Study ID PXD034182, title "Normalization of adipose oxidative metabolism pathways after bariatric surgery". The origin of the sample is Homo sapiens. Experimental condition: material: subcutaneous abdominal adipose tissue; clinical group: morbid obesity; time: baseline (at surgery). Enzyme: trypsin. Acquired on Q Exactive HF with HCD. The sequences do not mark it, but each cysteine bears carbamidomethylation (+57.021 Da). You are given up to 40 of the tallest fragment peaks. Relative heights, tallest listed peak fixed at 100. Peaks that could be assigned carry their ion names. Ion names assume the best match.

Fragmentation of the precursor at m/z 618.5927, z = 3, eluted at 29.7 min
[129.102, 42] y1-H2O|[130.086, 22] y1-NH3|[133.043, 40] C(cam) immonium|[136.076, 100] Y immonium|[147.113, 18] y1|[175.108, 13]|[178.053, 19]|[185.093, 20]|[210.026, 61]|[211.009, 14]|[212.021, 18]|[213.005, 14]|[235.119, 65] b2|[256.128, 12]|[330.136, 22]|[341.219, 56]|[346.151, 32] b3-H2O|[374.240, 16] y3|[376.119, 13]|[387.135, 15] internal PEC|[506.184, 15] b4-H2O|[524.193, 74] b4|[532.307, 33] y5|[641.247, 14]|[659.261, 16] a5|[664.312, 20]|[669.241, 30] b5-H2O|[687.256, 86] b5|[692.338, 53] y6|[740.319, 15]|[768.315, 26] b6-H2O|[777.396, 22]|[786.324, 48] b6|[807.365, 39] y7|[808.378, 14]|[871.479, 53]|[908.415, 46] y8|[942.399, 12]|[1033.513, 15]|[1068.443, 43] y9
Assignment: HPECYVCTDCGTNLK
Assignment confidence: 99%
Could also be: none close
Modifications: only the fixed ones
Monoisotopic mass: 1852.7542 Da
Mass error: +1.1 ppm
Intensity explained: 67%
Protein's organism: Homo sapiens
Observed mass: 1852.756 Da
Residues whose order the peaks leave open: H1-P2, E3-C4, G11-T12, N13-L14